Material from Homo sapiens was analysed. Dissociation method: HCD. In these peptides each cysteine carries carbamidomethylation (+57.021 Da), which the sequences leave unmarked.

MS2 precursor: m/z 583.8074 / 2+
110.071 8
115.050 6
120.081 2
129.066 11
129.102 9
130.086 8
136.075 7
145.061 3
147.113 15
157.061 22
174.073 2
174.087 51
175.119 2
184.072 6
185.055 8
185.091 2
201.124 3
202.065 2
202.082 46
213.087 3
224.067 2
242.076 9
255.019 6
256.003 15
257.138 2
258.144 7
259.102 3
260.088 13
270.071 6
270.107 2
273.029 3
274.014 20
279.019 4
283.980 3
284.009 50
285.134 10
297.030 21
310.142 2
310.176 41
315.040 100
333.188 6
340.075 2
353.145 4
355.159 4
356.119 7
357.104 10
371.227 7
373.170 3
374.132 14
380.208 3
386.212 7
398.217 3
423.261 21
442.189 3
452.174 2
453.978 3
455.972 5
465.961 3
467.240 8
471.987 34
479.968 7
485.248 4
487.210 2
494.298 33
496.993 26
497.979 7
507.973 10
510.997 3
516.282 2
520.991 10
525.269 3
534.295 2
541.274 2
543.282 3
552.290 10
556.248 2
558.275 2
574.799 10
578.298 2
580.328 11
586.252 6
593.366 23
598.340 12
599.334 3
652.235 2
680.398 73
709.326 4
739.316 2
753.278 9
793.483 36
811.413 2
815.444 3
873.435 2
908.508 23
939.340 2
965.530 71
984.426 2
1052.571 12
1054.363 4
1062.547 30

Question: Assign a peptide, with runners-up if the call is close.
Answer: NSGDLSVALYK (confidence 99%)

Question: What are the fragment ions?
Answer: 680.398 = y6, 965.530 = y9, 174.087 = a2, 202.082 = b2, 310.176 = y2, 793.483 = y7, 494.298 = y4, 593.366 = y5, 908.508 = y8, 423.261 = y3, 147.113 = y1, 374.132 = b4, 260.088 = int. SGD, 1052.571 = y10, 357.104 = b4-NH3, 574.799 = parent-H2O²⁺, 129.102 = y1-H2O, 242.076 = b3-NH3, 185.055 = b2-NH3, 130.086 = y1-NH3, 136.075 = immonium Y, 258.144 = int. SVA, 356.119 = b4-H2O, 371.227 = int. LSVA, 184.072 = b2-H2O, 145.061 = int. SG, 373.170 = int. SGDL, 201.124 = int. LS, 259.102 = b3, 487.210 = b5